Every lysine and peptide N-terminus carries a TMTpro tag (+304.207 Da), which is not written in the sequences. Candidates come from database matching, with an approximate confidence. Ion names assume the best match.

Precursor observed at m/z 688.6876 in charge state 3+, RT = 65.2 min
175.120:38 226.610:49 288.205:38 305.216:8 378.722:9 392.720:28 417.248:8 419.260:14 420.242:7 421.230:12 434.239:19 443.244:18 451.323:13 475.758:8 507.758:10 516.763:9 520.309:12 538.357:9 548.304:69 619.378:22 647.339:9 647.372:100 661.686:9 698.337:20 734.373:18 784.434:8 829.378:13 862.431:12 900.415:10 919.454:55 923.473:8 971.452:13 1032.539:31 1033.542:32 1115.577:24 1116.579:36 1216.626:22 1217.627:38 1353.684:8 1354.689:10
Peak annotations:
y1 +R 175.120
y2 +I 288.205
y3 +E 417.248
y5 +TE 647.339
y6 +S 734.373
y7 +Q 862.431
y8 +G 919.454
y9 +L 1032.539
b1 +N 419.260
b2 +E 548.304
b3 +V 647.372
b4 +H 784.434
b4++ 392.720
b5++ +T 443.244
b6++ +M[Oxidation] 516.763
y10-CH4SO 1115.577
y11-CH4SO 1216.626
y12-CH4SO 1353.684
b5-H2O++ 434.239
b6-H2O++ 507.758
a2 520.309
a3 619.378
intact tag 305.216
y9 M+1 1033.542
y12-CH4SO M+1 1354.689
Sequence: NEVHTM[Oxidation]LGQSTEEIR
Posterior probability: 99%
Other possibilities: none in contention
Formula: C79[13C]7H143N23[15N]2O31S
Mass error: +6.4 ppm
Matched intensity: 71%
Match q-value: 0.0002
Source protein: Apolipoprotein E (Apoe, P08226)
Taxon: Mus musculus
Observed mass: 2063.041 Da
Order taken from the database: T11-E12

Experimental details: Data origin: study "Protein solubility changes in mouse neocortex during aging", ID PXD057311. Sample species: Mus musculus. The study examines how protein solubility changes in mouse neocortex during aging, profiling the insoluble proteome (insolubilome) as a readout of proteostasis. Neocortex tissue fractions from mice of different ages were labelled with 18-plex TMT, pooled and fractionated, so every run contains all conditions. Recorded for this sample: run type: fraction series; material: neocortex; fraction: basic pH fraction 54. The sample was digested using trypsin. Instrument: Orbitrap Exploris 480; fragmentation: HCD.